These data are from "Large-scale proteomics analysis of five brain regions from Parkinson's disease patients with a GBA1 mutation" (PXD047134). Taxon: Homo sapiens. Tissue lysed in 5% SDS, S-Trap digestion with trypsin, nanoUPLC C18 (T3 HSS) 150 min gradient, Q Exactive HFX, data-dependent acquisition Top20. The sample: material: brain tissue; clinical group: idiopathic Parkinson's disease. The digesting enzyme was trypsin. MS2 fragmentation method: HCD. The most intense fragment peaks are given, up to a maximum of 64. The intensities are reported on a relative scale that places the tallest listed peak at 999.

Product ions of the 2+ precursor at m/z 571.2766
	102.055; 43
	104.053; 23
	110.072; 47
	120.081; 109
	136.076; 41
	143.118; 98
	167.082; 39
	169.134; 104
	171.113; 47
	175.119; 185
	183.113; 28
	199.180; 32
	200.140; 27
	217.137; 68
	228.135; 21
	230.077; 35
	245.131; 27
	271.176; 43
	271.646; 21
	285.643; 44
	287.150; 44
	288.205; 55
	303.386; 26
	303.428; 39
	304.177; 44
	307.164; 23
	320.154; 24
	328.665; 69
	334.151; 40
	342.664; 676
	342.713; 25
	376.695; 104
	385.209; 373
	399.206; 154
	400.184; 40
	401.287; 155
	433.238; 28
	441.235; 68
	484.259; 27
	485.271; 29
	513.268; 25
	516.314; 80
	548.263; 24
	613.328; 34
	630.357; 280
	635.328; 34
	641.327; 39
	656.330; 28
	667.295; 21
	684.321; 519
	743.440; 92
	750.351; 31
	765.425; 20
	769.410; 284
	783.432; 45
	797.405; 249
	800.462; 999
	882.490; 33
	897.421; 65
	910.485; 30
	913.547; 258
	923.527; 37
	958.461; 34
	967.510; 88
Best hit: LMFDAFNQR
Match confidence: very likely
Not ruled out: none in contention
Mods: none
Elemental formula: C51H76N14O14S
Precursor mass error: +0.0 ppm
Intensity explained: 8%
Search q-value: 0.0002
Organism: Homo sapiens
Annotated peaks:
mz,ion
175.119,y1
120.081,Imm-F
217.137,a2
897.421,y7
635.328,y5
750.351,y6
245.131,b2
104.053,Imm-M
Further peaks fit a co-eluting peptide: FRHENIIGINDIIR, 3+, precursor 570.65. Ions: y2 288.205, b2 304.177, y3 401.287, b3 441.235, y4 516.314, y5 630.357, b5 684.321, y6 743.440, b6 797.405, y7 800.462, b7 910.485, y8 913.547, b8 967.510